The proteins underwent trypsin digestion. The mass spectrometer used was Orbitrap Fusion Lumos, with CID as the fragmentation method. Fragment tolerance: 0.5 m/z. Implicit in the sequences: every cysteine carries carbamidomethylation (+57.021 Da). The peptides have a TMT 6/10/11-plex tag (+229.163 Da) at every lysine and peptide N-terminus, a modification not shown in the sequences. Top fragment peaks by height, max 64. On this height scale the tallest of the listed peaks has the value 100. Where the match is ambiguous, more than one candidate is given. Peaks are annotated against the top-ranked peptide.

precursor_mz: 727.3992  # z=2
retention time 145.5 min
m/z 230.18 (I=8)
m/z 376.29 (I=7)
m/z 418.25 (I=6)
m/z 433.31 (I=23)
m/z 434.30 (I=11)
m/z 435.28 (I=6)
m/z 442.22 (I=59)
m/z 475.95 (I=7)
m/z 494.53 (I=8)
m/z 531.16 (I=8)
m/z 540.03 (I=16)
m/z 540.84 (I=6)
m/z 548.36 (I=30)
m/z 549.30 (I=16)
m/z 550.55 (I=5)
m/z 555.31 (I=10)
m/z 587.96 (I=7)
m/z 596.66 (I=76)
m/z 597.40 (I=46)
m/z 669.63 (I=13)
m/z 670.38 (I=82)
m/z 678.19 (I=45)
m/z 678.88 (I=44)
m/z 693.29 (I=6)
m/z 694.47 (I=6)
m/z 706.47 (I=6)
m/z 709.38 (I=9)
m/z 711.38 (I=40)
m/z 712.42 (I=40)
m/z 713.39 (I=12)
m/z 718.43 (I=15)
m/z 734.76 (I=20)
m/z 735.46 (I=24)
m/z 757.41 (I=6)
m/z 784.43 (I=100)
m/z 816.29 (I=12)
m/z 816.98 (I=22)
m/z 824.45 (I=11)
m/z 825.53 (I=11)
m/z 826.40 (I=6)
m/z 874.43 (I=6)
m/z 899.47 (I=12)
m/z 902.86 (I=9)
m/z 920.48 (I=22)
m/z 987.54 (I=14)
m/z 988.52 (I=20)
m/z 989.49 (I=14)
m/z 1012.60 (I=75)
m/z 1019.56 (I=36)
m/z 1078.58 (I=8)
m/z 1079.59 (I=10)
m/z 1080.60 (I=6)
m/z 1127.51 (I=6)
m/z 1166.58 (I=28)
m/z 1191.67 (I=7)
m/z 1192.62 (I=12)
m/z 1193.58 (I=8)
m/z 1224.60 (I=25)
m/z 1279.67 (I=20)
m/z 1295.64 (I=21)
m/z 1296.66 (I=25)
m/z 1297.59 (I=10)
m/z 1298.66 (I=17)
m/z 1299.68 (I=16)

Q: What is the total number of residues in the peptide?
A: It contains 10 residues.

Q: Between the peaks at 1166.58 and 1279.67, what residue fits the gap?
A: A residue mass of 113.08, that of leucine or isoleucine (L/I), matches the observed gap of 113.09.

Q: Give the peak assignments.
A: 435.28: y3 +FLR, 784.43: y6 +SYV, 899.47: y7 +D, 1012.60: y8 +L, 1127.51: y9 +D, 442.22: b2 +PD, 555.31: b3 +L, 670.38: b4 +D, 757.41: b5 +S, 920.48: b6 +Y, 1019.56: b7 +V, 1166.58: b8 +F, 1279.67: b9 +L, 418.25: y3-NH3, 718.43: p-H2O²⁺

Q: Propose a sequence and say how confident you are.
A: PDLDSYVFLR
Est. probability: 0.99

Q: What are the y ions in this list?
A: y3, y6, y7, y8 and y9.

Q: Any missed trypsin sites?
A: No missed sites.

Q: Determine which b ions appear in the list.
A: b2, b3, b4, b5, b6, b7, b8 and b9.

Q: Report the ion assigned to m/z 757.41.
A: mz=757.41; ion=b5; description=the first 5 residues (PDLDS), charge 1+